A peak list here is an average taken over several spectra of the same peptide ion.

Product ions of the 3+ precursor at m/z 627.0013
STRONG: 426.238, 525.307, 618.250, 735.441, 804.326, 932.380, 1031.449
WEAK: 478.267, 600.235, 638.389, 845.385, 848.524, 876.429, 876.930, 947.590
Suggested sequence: DAGC(cam)TLWQVLPLVPPGR, probability 0.99
Formula: C85H135N23O23S
Monoisotopic mass: 1877.9822 Da
Cleavages seen: 8 of 16
Residues the ladder does not order: D1-L6, P14-R17
Peak labels: 426.238 -> y4, 525.307 -> y5, 600.235 -> b6-H2O, 618.250 -> b6, 638.389 -> y6, 735.441 -> y7, 804.326 -> b7, 848.524 -> y8, 932.380 -> b8, 947.590 -> y9, 1031.449 -> b9

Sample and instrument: Sample organism: Zea mays. MS2 fragmentation method: CID.